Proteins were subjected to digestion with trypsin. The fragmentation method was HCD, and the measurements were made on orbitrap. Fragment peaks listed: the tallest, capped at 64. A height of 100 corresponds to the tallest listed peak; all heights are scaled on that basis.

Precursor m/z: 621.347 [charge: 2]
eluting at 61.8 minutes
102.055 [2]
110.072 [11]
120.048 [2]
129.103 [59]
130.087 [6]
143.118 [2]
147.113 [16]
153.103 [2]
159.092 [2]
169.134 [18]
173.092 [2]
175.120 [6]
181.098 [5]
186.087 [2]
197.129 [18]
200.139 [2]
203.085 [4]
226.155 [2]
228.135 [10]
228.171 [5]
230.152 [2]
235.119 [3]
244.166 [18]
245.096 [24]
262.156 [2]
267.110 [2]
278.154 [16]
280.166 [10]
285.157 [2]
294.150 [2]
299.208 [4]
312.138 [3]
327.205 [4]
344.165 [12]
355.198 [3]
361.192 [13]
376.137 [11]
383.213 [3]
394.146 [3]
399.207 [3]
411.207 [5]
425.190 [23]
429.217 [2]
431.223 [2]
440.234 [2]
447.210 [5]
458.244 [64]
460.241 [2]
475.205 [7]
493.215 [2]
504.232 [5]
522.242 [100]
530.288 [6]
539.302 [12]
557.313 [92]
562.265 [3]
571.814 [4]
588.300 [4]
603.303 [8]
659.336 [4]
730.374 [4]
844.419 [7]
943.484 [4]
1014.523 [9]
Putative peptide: VKAVNAAGASEPK
Confidence in the match: good, 90%
Modified residues: none | Formula: C53H92N16O18 | Theoretical neutral mass: 1240.6776 Da | Intensity explained: 23% | Backbone bonds with an ion: 10 of 12 | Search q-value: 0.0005 | Precursor neutral mass: 1240.679 Da
Ion assignments: 147.113: y1 | 244.166: y2 | 460.241: y4 | 588.300: y6 | 659.336: y7 | 730.374: y8 | 844.419: y9 | 943.484: y10 | 1014.523: y11 | 571.814: y12^2+ | 228.171: b2 | 299.208: b3 | 129.103: y1-18 | 130.087: y1-17 | 226.155: y2-18 | 355.198: y3-18 | 383.213: b9-17^2+ | 102.055: imm E